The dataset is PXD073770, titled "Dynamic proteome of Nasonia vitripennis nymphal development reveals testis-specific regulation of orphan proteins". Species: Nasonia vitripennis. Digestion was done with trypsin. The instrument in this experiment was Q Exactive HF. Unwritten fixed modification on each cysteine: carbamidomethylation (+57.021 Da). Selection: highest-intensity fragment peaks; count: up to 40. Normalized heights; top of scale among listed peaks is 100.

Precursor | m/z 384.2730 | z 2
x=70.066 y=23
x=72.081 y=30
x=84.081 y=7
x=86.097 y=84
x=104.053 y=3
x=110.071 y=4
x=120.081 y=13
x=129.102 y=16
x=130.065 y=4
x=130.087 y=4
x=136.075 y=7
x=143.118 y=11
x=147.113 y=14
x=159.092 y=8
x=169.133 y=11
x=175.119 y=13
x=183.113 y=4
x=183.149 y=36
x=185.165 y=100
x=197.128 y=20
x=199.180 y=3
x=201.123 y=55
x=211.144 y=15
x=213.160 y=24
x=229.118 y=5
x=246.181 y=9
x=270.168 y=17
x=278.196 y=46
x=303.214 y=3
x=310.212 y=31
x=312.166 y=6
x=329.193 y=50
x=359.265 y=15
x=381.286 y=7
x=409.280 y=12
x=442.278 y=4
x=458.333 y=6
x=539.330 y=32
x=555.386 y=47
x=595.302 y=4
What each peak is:
| m/z | ion |
|---|---|
| 147.11 | y1 +K |
| 246.18 | y2 +V |
| 359.27 | y3 +L |
| 458.33 | y4 +V |
| 555.39 | y5 +P |
| 278.20 | y5++ |
| 213.16 | b2 +LV |
| 310.21 | b3 +P |
| 409.28 | b4 +V |
| 129.10 | y1-H2O |
| 130.09 | y1-NH3 |
| 185.17 | a2 |
| 381.29 | a4 |
| 169.13 | int(VP-CO) |
| 197.13 | int(VP) |
| 70.07 | imm(P) |
| 72.08 | imm(V) |
| 84.08 | imm(K-NH3) |
| 86.10 | imm(L/I) |
Interpretation: LVPVLVK
Reliability: 99%
Chemical formula: C38H70N8O8
Monoisotopic mass: 766.5317 Da
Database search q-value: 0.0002
Source protein: Importin N-terminal domain-containing protein (A0A7M7GBH0)
Organism: Nasonia vitripennis
Neutral mass: 766.531 Da
Order not shown by the fragments: L1-V2